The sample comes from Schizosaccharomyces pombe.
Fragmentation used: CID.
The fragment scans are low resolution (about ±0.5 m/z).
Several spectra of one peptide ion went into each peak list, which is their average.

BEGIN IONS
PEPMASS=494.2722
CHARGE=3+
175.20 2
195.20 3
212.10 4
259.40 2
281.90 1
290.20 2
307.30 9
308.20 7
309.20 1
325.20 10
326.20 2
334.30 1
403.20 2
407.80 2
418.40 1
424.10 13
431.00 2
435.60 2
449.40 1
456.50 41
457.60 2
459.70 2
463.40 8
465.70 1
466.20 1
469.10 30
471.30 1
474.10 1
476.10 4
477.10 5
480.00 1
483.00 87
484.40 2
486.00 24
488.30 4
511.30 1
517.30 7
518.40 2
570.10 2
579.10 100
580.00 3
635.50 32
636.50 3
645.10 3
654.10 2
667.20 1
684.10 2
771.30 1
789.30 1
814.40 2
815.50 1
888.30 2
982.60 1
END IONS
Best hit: NPLWRPTVNLDR 99%
Mods: none
Molecular formula: C66H105N21O18
Calculated mass: 1479.7946 Da
Share of listed intensity explained: 77%
Order taken from the database: P6-V8, L10-D11
Peak labels: b2-NH3 195.20, b2 212.10, y4++ 259.40, b3-H2O 307.30, b3 325.20, y3 403.20, y10+++ or b7-H2O++ 424.10, y11+++ 456.50, b8++ 483.00, y8++ 486.00, precursor-H2O+++ 488.30, y4 517.30, y4 iso1 518.40, y9++ 579.10, y10++ 635.50, b11++ 654.10, y11++ 684.10, y7 814.40, y7 iso1 815.50